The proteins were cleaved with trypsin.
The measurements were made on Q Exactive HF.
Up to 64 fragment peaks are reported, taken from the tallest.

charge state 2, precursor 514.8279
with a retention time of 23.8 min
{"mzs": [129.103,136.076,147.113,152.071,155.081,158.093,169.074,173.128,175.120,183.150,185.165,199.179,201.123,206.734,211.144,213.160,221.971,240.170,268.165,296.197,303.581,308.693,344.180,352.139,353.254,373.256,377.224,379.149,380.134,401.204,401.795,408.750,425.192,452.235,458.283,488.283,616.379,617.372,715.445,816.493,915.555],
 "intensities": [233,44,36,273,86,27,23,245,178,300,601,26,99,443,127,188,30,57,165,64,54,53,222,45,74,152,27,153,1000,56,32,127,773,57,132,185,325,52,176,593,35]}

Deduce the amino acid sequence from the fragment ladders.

The precursor ion (m/z 514.8279, charge 2+) has a neutral mass of 1027.641 Da.

y series, read from the C-terminus, beginning at water plus a proton (19.018):
y1 175.120: +156.102 = R
y3 373.256: +198.136 = possibly V + V
y4 488.283: +115.027 = D
y5 616.379: +128.096 = K
y6 715.445: +99.066 = V
y7 816.493: +101.048 = T
y8 915.555: +99.062 = V
Gap between the last y ion and the whole peptide (MH+): 113.09 = L/I

That gives LVTVKD(198.136 Da)R; these steps do not settle the rest. Mass does not tell L from I, so L stands for either.

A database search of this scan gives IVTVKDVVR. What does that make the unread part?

198.136: VV, 198.137 by calculation
The whole peptide comes to 1027.639 Da, against 1027.641 measured.

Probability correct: 99%
Assigned peaks:
a2: 185.165
y7: 816.493
y5: 616.379
b2: 213.160
y4: 488.283
y1: 175.120
y6: 715.445
y3: 373.256
y8^2+: 458.283
y7^2+: 408.750
b3-H2O: 296.197
y5^2+: 308.693
y8: 915.555
y1-NH3: 158.093